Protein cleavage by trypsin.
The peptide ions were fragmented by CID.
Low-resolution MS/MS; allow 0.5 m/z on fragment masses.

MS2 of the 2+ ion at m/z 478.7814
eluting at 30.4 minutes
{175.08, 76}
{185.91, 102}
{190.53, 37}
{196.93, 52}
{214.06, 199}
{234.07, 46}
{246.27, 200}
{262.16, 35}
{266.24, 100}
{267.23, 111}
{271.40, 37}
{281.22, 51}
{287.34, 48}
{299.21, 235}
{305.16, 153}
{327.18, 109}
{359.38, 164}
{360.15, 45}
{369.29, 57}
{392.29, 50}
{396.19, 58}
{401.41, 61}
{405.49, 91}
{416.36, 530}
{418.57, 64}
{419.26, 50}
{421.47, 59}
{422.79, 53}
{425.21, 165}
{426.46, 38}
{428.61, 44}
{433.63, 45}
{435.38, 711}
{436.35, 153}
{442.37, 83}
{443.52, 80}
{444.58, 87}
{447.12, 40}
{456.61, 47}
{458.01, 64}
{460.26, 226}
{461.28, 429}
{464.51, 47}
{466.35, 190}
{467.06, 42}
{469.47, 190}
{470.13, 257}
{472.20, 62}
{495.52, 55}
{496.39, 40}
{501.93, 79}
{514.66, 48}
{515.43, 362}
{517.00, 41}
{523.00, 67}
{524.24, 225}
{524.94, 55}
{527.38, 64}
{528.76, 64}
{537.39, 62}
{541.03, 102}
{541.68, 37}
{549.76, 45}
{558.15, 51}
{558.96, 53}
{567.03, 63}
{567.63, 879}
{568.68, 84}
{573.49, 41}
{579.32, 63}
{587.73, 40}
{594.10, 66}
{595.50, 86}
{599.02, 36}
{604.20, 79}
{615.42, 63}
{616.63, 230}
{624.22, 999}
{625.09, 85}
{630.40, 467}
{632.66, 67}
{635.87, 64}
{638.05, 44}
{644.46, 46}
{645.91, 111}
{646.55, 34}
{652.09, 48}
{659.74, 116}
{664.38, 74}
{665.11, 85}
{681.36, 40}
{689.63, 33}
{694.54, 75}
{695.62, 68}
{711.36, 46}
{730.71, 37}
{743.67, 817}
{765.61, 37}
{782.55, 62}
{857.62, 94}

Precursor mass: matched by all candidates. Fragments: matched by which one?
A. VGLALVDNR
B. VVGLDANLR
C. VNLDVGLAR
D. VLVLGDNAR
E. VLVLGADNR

C, sequence VNLDVGLAR. In terms of matched b and y ions, the counts are 4 for A, 4 for B, 14 for C, 8 for D and 5 for E.

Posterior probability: 0.99
What each peak is: b2 at 214.06 | y2 at 246.27 | a3 at 299.21 | b3 at 327.18 | y3 at 359.38 | y4 at 416.36 | b4-NH3 at 425.21 | b4 at 442.37 | precursor-H2O²⁺ at 470.13 | y5 at 515.43 | y6 at 630.40 | b7-NH3 at 694.54 | y7 at 743.67 | b8 at 782.55 | y8 at 857.62